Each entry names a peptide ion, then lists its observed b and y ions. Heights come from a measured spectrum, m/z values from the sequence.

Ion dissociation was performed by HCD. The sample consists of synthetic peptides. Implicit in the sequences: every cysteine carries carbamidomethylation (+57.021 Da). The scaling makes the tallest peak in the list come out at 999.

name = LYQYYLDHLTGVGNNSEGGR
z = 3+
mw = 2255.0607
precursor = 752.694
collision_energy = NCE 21
peak,m/z (Th),Intensity,label
1,175.119,20,y1
2,232.140,10,y2
3,277.155,559,b2
4,289.162,100,y3
5,367.165,50,y7++
6,395.676,110,y8++
7,405.213,470,b3
8,418.204,70,y4
9,445.210,90,y9++
10,473.720,130,y10++
11,505.237,150,y5
12,524.244,70,y11++
13,548.759,50,b8++
14,568.277,110,b4
15,580.786,20,y12++
16,605.301,50,b9++
17,619.279,140,y6
18,649.316,150,y13++
19,655.824,190,b10++
20,684.335,140,b11++
21,706.829,140,y14++
22,731.340,50,b5
23,733.322,150,y7
24,733.869,210,b12++
25,762.380,70,b13++
26,763.371,290,y15++
27,790.344,749,y8
28,844.424,30,b6
29,844.903,519,y16++
30,876.423,40,b15++
31,889.412,60,y9
32,919.939,30,b16++
33,926.435,949,y17++
34,946.434,230,y10
35,959.451,20,b7
36,984.460,10,b17++
37,990.464,999,y18++
38,1047.481,90,y11
39,1071.996,170,y19++
40,1096.510,30,b8
41,1160.565,20,y12
42,1209.594,30,b9
43,1297.624,10,y13
44,1310.642,50,b10
45,1367.663,70,b11
46,1466.731,40,b12
//

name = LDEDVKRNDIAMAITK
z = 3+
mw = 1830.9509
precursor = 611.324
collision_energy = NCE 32
peak,m/z (Th),Intensity,label
1,147.113,649,y1
2,229.118,470,b2
3,248.160,999,y2
4,358.161,80,b3
5,361.245,160,y3
6,432.282,120,y4
7,473.188,90,b4
8,485.751,40,b8++
9,543.265,230,b9++
10,563.322,70,y5
11,566.811,110,y10++
12,599.807,60,b10++
13,630.858,200,y11++
14,634.359,210,y6
15,700.846,90,b12++
16,736.364,300,b13++
17,737.906,300,y13++
18,747.443,110,y7
19,792.906,80,b14++
20,802.427,569,y14++
21,843.430,40,b15++
22,859.941,699,y15++
23,970.495,40,b8
24,976.513,50,y9
25,1085.522,50,b9
26,1471.721,60,b13
//

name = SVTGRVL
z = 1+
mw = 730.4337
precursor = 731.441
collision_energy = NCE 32
peak,m/z (Th),Intensity,label
1,187.108,230,b2
2,231.170,70,y2
3,288.155,160,b3
4,345.177,70,b4
5,387.271,50,y3
6,444.293,90,y4
7,501.278,999,b5
8,545.341,90,y5
9,600.346,270,b6
//

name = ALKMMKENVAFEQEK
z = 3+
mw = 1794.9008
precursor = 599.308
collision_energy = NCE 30
peak,m/z (Th),Intensity,label
1,147.113,390,y1
2,185.128,230,b2
3,276.155,90,y2
4,313.223,60,b3
5,340.666,50,y5++
6,404.214,110,y3
7,416.725,60,b7++
8,444.264,180,b4
9,473.746,120,b8++
10,523.280,130,b9++
11,533.257,230,y4
12,558.799,50,b10++
13,575.304,140,b5
14,611.309,230,y10++
15,676.829,190,y11++
16,680.325,649,y5
17,696.854,60,b12++
18,703.399,50,b6
19,742.350,749,y12++
20,751.362,999,y6
21,806.397,979,y13++
22,825.405,60,b14++
23,832.442,50,b7
24,850.430,120,y7
25,964.473,150,y8
26,1093.516,120,y9
//

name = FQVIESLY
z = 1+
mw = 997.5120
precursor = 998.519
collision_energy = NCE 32
peak,m/z (Th),Intensity,label
1,182.081,30,y1
2,276.134,999,b2
3,295.165,30,y2
4,375.203,649,b3
5,382.197,20,y3
6,488.287,80,b4
7,617.329,30,b5
8,704.361,40,b6
//

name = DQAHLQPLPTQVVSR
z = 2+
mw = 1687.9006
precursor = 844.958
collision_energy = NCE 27
peak,m/z (Th),Intensity,label
1,175.119,40,y1
2,244.093,40,b2
3,262.151,30,y2
4,315.130,20,b3
5,361.219,20,y3
6,452.189,410,b4
7,460.288,10,y4
8,565.273,400,b5
9,687.896,180,y12++
10,693.331,549,b6
11,723.415,80,y13++
12,786.447,200,y7
13,787.444,160,y14++
14,790.384,20,b7
15,899.531,30,y8
16,903.468,100,b8
17,996.584,999,y9
18,1124.642,400,y10
19,1237.726,240,y11
20,1328.696,10,b12
21,1374.785,30,y12
22,1427.764,20,b13
//

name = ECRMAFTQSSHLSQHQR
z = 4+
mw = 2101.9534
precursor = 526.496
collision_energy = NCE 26
peak,m/z (Th),Intensity,label
1,175.119,18,y1
2,289.115,18,b4++
3,303.178,53,y2
4,324.633,88,b5++
5,360.516,18,y9+++
6,398.167,88,b6++
7,403.202,53,y10+++
8,436.885,263,y11+++
9,440.236,70,y3
10,448.691,88,b7++
11,453.239,140,y7++
12,485.908,35,y12+++
13,496.755,228,y8++
14,540.271,964,y9++
15,568.295,70,y4
16,577.222,18,b4
17,604.300,596,y10++
18,605.301,298,y15+++
19,648.259,245,b5
20,654.824,981,y11++
21,655.327,999,y5
22,658.644,105,y16+++
23,728.358,298,y12++
24,763.877,53,y13++
25,768.411,105,y6
26,795.328,210,b6
27,896.375,35,b7
//

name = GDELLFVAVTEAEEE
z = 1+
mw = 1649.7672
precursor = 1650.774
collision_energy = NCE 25
peak,m/z (Th),Intensity,label
1,415.182,70,b4
2,528.266,130,b5
3,675.335,310,b6
4,707.273,60,y6
5,774.403,569,b7
6,806.341,100,y7
7,845.440,969,b8
8,877.379,240,y8
9,944.509,999,b9
10,976.447,140,y9
11,1045.556,420,b10
12,1123.515,60,y10
13,1174.599,160,b11
14,1245.636,280,b12
15,1374.679,130,b13
16,1503.721,100,b14
//

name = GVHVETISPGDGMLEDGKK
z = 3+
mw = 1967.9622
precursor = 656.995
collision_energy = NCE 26
peak,m/z (Th),Intensity,label
1,147.113,294,y1
2,294.156,118,b3
3,332.229,118,y3
4,393.224,118,b4
5,412.219,118,b8++
6,439.226,118,y8++
7,489.256,59,b10++
8,522.267,59,b5
9,573.777,999,y11++
10,575.280,118,b12++
11,576.299,176,y5
12,617.293,411,y12++
13,623.315,176,b6
14,689.383,235,y6
15,724.359,59,y14++
16,736.399,235,b7
17,820.423,59,y7
18,823.431,529,b8
19,838.414,176,y16++
20,877.445,118,y8
21,992.472,118,y9
22,1049.493,118,y10
23,1092.532,59,b11
24,1146.546,353,y11
25,1149.553,59,b12
26,1233.578,118,y12
//

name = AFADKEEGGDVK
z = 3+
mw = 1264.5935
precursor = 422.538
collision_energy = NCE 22
peak,m/z (Th),Intensity,label
1,147.113,30,y1
2,219.113,130,b2
3,246.181,170,y2
4,431.219,60,y8++
5,475.251,20,y5
6,488.733,90,y9++
7,524.251,999,y10++
8,597.786,170,y11++
9,604.294,20,y6
10,733.336,30,y7
//